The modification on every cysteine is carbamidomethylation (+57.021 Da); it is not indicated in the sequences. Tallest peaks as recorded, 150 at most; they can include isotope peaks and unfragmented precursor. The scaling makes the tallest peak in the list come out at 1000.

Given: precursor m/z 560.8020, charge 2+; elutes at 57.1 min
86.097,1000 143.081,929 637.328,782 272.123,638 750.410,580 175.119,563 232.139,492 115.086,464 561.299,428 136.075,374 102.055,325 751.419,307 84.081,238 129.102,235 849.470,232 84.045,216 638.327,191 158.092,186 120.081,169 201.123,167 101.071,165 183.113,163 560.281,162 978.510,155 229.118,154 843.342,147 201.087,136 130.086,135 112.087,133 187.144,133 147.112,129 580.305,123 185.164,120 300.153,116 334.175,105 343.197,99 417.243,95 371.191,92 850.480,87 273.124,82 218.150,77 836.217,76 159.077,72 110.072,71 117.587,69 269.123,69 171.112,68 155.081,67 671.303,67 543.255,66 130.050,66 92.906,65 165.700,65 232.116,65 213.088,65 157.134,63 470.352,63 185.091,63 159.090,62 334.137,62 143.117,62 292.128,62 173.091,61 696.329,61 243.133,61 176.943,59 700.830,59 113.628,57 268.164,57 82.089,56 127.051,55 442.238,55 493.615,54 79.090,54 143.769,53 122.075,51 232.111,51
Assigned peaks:
ion	m/z
imm E-H2O	84.045
imm L/I	86.097
imm E	102.055
imm R-NH3	112.087
a2	115.086
imm Y	136.075
b2	143.081
internal-LG-CO	143.117
y1-NH3	158.092
internal-LG	171.112
internal-AE-CO	173.091
y1	175.119
internal-AE	201.087
internal-EV-CO	201.123
internal-EV	229.118
internal-LE	243.133
b3	272.123
b3+i	273.124
internal-AEV	300.153
internal-LGY	334.175
a4	343.197
b4	371.191
y3	417.243
y4	580.305
y5	637.328
y5+i	638.327
y6	750.410
y6+i	751.419
y7	849.470
y7+i	850.480
Peptide: AAEVLGYLER [secure, 99%]
Mass error: -2.7 ppm; Matched intensity: 63%; Cleavages seen: 7 of 9; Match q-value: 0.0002; Observed mass: 1119.589 Da

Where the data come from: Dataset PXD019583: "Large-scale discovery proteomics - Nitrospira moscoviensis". The sample comes from Nitrospira moscoviensis. Recorded for this sample: run type: fraction series; strain: M-1; genome: NZ_CP011801.1; material: cells; medium: NOB mineral salts medium with nitrite; setting: membrane bioreactor, steady state; extract: soluble protein fraction, high pH reversed-phase fractionated; fraction: high pH fraction 3. The protease here was trypsin. The peptides were measured on Q Exactive.